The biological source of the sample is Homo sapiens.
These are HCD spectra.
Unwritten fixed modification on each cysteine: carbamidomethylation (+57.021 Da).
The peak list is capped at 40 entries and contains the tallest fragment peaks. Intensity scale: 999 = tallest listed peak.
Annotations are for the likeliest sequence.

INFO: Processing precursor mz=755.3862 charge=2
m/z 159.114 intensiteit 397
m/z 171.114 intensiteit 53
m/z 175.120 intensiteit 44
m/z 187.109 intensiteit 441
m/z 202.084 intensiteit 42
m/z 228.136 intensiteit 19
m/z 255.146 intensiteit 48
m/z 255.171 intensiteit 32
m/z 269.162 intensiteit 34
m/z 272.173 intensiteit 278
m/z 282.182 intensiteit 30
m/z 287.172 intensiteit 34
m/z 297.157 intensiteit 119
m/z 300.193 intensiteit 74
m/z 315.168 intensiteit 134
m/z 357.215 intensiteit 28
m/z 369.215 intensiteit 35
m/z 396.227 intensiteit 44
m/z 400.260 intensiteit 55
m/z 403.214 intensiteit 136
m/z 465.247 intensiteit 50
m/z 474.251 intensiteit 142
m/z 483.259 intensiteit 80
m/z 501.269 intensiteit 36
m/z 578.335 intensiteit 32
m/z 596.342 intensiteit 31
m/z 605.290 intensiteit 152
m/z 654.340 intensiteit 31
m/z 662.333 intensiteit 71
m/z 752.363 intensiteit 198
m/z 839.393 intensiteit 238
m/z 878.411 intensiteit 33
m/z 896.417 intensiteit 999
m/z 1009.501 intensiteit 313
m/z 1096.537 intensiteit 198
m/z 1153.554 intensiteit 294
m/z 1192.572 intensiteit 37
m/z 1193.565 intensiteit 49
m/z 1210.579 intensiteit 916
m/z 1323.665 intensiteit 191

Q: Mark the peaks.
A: y1 (175.120), y2 (272.173), y3 (403.214), y4 (474.251), y5 (605.290), y6 (752.363), y7 (839.393), y8 (896.417), y9 (1009.501), y10 (1096.537), y11 (1153.554), y12 (1210.579), y13 (1323.665), y13(2+) (662.333), b2 (187.109), b3 (300.193), b4 (357.215), b6 (501.269), y2-17 (255.146), y8-18 (878.411), y12-18 (1192.572), b3-18 (282.182), b5-18 (396.227), b6-18 (483.259), b7-18 (596.342), a2 (159.114), IG internal (171.114), GGS internal (202.084), IGG internal (228.136), IGGS internal (315.168), y12-18+i (1193.565)

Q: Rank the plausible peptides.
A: SVIGGSLGSFMAMPR (confident)

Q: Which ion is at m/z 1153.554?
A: m/z 1153.554 is assigned as y11, that is, the last 11 residues (GSLGSFMAMPR), charge 1+.

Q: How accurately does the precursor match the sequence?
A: Computed m/z 755.3813, giving +6.5 ppm error.

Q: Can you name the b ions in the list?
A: b2, b3, b4 and b6.

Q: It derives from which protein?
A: Cyclin-dependent kinase 17 (CDK17, Q00537), residues 75 to 89.